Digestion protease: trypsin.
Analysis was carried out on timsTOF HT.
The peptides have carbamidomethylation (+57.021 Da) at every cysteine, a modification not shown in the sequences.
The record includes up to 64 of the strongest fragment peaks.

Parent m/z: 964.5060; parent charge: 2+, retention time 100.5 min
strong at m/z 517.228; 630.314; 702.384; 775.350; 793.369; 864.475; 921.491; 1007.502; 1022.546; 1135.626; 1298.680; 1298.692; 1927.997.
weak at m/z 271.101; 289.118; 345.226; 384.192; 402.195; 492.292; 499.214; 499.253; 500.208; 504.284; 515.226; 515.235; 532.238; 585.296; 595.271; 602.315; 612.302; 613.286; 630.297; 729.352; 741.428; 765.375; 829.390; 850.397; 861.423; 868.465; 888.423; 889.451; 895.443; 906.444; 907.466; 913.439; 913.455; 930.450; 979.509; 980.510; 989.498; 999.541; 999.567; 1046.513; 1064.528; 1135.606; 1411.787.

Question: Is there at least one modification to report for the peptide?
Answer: None.

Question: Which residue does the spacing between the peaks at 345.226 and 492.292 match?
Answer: Taking the difference yields 147.066, in agreement with phenylalanine (F), residue mass 147.068.

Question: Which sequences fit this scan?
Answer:
- SNSLDIYLTGPFQFLGR: confident

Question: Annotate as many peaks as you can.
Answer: 345.226 (y3); 492.292 (y4); 864.475 (y7); 921.491 (y8); 1022.546 (y9); 1135.626 (y10); 1298.692 (y11); 1411.787 (y12); 289.118 (b3); 402.195 (b4); 517.228 (b5); 630.314 (b6); 793.369 (b7); 906.444 (b8); 1007.502 (b9); 1064.528 (b10); 271.101 (b3-H2O); 384.192 (b4-H2O); 499.214 (b5-H2O); 500.208 (b5-NH3); 612.302 (b6-H2O); 613.286 (b6-NH3); 775.350 (b7-H2O); 989.498 (b9-H2O); 1046.513 (b10-H2O); 602.315 (a6); 765.375 (a7); 979.509 (a9); 1927.997 (parent); 980.510 (a9 M+1)